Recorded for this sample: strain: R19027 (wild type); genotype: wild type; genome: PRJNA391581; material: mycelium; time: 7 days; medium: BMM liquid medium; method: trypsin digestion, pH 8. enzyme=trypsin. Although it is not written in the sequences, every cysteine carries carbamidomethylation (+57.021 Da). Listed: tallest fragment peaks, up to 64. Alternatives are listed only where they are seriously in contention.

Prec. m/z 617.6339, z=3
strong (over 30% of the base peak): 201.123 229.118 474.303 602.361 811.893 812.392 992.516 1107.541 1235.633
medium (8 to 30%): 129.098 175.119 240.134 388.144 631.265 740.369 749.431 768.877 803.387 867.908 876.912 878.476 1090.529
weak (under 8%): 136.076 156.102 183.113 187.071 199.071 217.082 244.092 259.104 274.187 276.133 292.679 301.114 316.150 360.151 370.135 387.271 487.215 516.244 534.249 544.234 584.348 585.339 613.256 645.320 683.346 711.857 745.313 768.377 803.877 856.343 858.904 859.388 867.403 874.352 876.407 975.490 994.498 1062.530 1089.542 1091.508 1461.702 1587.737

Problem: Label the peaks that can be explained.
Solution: {"175.119": "y1+ +R", "274.187": "y2+ +V", "387.271": "y3+ +L", "474.303": "y4+ +S", "602.361": "y5+ +Q", "749.431": "y6+ +F", "878.476": "y7+ +E", "992.516": "y8+ +N", "1107.541": "y9+ +N(deam)", "1235.633": "y10+ +K", "768.377": "y14++", "811.893": "y15++ +S", "876.407": "y16++ +E", "229.118": "b2+ +VE", "316.150": "b3+ +S", "487.215": "b6+ +GGG", "584.348": "y5-H2O+", "585.339": "y5-NH3+", "292.679": "y5-H2O++", "975.490": "y8-NH3+", "1089.542": "y9-H2O+", "1461.702": "y13-NH3+", "803.387": "y15-NH3++", "867.403": "y16-H2O++", "867.908": "y16-NH3++", "201.123": "a2+", "187.071": "internal GE", "199.071": "internal ES-H2O", "217.082": "internal ES", "244.092": "internal NE", "259.104": "internal SGGG", "276.133": "internal FQ", "301.114": "internal GGGE"}

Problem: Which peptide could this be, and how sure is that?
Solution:
#1 VESGGGEKN(deam)NEFQSLVR	0.98

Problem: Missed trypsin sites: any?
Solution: The chain stayed uncut after K8, which makes 1.

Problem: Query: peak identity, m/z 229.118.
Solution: The signal at m/z 229.118 is annotated b2+: the first 2 residues (VE), charge 1+.

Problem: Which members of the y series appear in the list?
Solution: y1, y2, y3, y4, y5, y6, y7, y8, y9, y10, y14, y15 and y16.

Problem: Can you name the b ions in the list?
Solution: b2, b3 and b6.